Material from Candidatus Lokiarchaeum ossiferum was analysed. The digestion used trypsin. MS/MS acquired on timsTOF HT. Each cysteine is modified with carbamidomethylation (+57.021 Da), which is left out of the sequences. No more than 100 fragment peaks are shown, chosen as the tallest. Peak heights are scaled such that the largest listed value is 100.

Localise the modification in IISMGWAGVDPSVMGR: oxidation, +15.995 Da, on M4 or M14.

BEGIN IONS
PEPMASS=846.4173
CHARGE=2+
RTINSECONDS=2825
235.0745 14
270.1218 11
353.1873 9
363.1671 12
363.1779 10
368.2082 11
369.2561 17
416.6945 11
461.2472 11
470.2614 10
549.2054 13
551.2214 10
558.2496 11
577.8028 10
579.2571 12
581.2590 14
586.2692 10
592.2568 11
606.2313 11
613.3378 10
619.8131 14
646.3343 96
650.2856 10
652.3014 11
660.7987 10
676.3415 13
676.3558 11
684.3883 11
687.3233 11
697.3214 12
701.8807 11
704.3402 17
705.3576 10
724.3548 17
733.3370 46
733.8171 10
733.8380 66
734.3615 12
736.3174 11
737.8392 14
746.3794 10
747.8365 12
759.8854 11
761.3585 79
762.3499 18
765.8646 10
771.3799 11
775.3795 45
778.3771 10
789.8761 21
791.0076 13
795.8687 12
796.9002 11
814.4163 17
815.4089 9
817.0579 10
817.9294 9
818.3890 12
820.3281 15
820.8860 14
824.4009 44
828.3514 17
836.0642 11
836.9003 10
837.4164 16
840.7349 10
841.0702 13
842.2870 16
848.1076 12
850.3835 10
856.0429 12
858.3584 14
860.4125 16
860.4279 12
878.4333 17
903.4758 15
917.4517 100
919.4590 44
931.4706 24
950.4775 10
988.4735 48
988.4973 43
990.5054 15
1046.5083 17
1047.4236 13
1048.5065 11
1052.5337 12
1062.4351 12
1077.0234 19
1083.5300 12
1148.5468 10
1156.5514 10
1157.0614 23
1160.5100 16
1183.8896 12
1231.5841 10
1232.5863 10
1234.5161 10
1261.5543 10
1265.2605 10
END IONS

With the modification on M4 there is a fit to y(6) at 646.3343, y(7) at 761.3585 and y(9) at 917.4517; with it on M14 there is not. Site = M4; peptide = IISM(+15.99)GWAGVDPSVMGR.

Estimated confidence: 0.99
Peak labels:
- y(3), 363.1779
- b(4), 461.2472
- y(6), 646.3343
- b(6), 704.3402
- y(14)++, 733.3370
- y(14)++ isotope, 733.8380
- y(7), 761.3585
- b(7), 775.3795
- y(15)++, 789.8761
- parent-CH4SO++, 814.4163
- parent-H2O++, 837.4164
- y(8), 860.4279
- a(9), 903.4758
- y(9), 917.4517
- b(9), 931.4706
- y(10), 988.4973
- b(10), 1046.5083
- y(11)-H2O, 1156.5514
- y(12), 1231.5841
- y(12) isotope, 1232.5863